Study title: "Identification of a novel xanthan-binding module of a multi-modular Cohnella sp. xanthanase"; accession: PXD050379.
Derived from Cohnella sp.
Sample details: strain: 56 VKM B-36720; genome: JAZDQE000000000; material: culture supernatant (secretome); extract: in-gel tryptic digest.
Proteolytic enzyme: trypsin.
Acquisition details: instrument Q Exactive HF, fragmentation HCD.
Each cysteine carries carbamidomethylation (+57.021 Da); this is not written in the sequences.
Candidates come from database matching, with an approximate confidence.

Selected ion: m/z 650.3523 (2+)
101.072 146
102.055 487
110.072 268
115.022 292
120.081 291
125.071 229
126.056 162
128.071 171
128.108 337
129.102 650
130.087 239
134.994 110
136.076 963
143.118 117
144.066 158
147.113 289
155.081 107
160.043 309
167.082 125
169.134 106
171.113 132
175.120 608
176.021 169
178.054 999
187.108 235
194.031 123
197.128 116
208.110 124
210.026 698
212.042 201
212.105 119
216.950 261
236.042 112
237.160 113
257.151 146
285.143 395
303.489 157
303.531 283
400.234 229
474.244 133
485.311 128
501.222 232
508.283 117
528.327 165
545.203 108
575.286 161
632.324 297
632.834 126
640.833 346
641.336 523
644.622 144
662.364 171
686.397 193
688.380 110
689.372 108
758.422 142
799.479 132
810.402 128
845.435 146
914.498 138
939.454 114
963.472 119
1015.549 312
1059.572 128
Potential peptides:
1. [+42.0106]-IETDLSAPQKR (80%)
Peak annotations:
175.120	y1
102.055	Imm-E
285.143	b2
128.108	a1
1015.549	y9
501.222	b4
686.397	y6
528.327	y4
101.072	Imm-Q
257.151	a2
914.498	y8
799.479	y7
508.283	y9++